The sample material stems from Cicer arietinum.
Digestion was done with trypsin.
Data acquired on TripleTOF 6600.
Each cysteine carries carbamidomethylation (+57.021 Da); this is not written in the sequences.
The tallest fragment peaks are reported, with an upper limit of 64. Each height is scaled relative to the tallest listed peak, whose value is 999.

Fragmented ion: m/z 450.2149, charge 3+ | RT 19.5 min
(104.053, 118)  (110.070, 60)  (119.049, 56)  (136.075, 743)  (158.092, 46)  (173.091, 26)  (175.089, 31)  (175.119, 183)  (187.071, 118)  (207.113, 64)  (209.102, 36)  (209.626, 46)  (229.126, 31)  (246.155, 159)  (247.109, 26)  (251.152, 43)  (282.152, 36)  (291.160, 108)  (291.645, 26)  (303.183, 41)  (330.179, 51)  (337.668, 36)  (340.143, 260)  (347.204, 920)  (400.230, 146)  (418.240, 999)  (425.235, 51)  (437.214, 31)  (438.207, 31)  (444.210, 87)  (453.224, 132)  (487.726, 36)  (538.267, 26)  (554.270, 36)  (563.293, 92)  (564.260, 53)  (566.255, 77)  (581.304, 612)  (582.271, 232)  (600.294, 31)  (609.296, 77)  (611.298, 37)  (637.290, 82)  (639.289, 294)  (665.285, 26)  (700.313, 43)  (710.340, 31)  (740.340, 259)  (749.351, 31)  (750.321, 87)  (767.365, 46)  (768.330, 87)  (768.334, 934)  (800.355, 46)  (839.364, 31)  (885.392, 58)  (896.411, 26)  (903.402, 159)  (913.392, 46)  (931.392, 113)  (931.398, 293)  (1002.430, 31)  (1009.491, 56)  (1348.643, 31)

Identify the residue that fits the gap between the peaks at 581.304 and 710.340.
For a gap of 129.036, the match is glutamate (E), with residue mass 129.043.

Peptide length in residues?
12 residues in total.

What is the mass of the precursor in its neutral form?
Using (m/z − 1.00728) × 3, the mass is 1347.623 Da.

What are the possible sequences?
MAHLEGEYATAR, probability 99%

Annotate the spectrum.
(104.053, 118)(imm(M))  (110.070, 60)(imm(H))  (119.049, 56)(?)  (136.075, 743)(imm(Y))  (158.092, 46)(y1-NH3)  (173.091, 26)(int AT)  (175.089, 31)(a2)  (175.119, 183)(y1)  (187.071, 118)(int EG)  (207.113, 64)(?)  (209.102, 36)(int AH)  (209.626, 46)(y4++)  (229.126, 31)(y2-NH3)  (246.155, 159)(y2)  (247.109, 26)(?)  (251.152, 43)(int HL)  (282.152, 36)(y5-H2O++)  (291.160, 108)(y5++)  (291.645, 26)(?)  (303.183, 41)(?)  (330.179, 51)(y3-NH3)  (337.668, 36)(?)  (340.143, 260)(b3)  (347.204, 920)(y3)  (400.230, 146)(y4-H2O)  (418.240, 999)(y4)  (425.235, 51)(a4)  (437.214, 31)(int HLEG)  (438.207, 31)(?)  (444.210, 87)(parent-H2O+++)  (453.224, 132)(b4)  (487.726, 36)(?)  (538.267, 26)(?)  (554.270, 36)(?)  (563.293, 92)(y5-H2O)  (564.260, 53)(b5-H2O)  (566.255, 77)(?)  (581.304, 612)(y5)  (582.271, 232)(b5)  (600.294, 31)(y11-H2O++)  (609.296, 77)(y11++)  (611.298, 37)(a6)  (637.290, 82)(?)  (639.289, 294)(b6)  (665.285, 26)(?)  (700.313, 43)(?)  (710.340, 31)(y6)  (740.340, 259)(a7)  (749.351, 31)(y7-H2O)  (750.321, 87)(b7-H2O)  (767.365, 46)(y7)  (768.330, 87)(?)  (768.334, 934)(b7)  (800.355, 46)(?)  (839.364, 31)(?)  (885.392, 58)(?)  (896.411, 26)(y8)  (903.402, 159)(a8)  (913.392, 46)(b8-H2O)  (931.392, 113)(?)  (931.398, 293)(b8)  (1002.430, 31)(b9)  (1009.491, 56)(y9)  (1348.643, 31)(?)

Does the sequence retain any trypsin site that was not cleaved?
Count: 0.

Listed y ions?
y1, y2, y3, y4, y5, y6, y7, y8, y9 and y11.

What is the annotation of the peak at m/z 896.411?
What appears at m/z 896.411 is y8, namely the last 8 residues (EGEYATAR), charge 1+.

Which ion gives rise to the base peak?
The peak at m/z 418.240 is the ion y4, which here means the last 4 residues (ATAR), charge 1+.